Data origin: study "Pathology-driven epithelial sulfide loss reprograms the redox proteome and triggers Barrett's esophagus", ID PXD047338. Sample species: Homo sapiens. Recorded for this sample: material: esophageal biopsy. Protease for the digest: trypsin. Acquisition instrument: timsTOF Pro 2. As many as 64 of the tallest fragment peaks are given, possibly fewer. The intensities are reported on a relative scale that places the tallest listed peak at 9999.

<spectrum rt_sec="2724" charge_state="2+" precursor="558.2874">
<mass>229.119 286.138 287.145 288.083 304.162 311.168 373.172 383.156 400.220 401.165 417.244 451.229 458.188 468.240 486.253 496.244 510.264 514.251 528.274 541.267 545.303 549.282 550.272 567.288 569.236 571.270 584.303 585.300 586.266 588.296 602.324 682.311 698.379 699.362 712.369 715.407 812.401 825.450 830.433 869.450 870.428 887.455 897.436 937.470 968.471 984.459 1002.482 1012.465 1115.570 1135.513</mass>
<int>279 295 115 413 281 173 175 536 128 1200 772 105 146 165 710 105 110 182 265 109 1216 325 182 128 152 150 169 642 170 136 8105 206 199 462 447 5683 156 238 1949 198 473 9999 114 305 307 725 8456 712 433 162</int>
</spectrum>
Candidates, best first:
1) LDGDLGQIER [99%]
Calculated monoisotopic mass: 1114.5619 Da
Precursor error: -1.4 ppm
Matched intensity: 88%
Cleavages seen: 8 of 9
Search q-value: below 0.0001
Protein: Envoplakin (EVPL, Q92817)
Precursor neutral mass: 1114.560 Da
Order not shown by the fragments: E9-R10
Marked peaks:
- b2, 229.119
- b3, 286.138
- int. DGD, 288.083
- y2, 304.162
- a4, 373.172
- b4-H2O, 383.156
- y3-NH3, 400.220
- b4, 401.165
- y3, 417.244
- a5, 486.253
- b5, 514.251
- y4-NH3, 528.274
- y4, 545.303
- precursor-H2O 2+, 549.282
- b6, 571.270
- y5-NH3, 585.300
- y5, 602.324
- y6-NH3, 698.379
- y6, 715.407
- y7, 830.433
- y8-H2O, 869.450
- y8-NH3, 870.428
- y8, 887.455
- y9, 1002.482
- precursor, 1115.570